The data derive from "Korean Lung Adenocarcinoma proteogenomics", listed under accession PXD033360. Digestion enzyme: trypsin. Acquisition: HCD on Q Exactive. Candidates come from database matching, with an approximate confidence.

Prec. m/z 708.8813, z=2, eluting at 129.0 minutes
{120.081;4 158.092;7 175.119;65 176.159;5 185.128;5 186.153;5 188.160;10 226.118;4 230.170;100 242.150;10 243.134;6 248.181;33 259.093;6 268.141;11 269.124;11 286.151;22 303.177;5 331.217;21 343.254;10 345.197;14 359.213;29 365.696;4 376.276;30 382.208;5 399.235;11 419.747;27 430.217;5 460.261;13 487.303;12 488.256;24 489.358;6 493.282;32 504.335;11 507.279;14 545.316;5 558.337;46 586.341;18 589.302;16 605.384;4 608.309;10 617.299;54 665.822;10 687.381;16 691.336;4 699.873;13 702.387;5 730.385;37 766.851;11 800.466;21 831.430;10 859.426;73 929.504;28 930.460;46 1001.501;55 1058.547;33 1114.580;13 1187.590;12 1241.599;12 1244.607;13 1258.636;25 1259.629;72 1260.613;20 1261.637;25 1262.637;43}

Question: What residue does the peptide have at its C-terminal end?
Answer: Arginine [R].

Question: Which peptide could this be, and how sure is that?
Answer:
  [TMT6plex]-Q[Deamidated]EELEAALQR | almost certain

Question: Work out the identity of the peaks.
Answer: 158.092 = y1-17 | 175.119 = y1 | 185.128 = internal AL | 230.170 = cleaved tag | 242.150 = internal LQ | 243.134 = internal EL | 259.093 = internal EE | 286.151 = y2-17 | 303.177 = y2 | 331.217 = a1 | 359.213 = b1 | 399.235 = y3-17 | 460.261 = a2 | 487.303 = y4 | 488.256 = b2 | 558.337 = y5 | 589.302 = a3 | 617.299 = b3 | 687.381 = y6 | 699.873 = parent-18(2+) | 702.387 = a4 | 730.385 = b4 | 800.466 = y7 | 831.430 = a5 | 859.426 = b5 | 929.504 = y8 | 930.460 = b6 | 1001.501 = b7 | 1058.547 = y9 | 1114.580 = b8

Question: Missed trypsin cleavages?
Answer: No missed cleavages.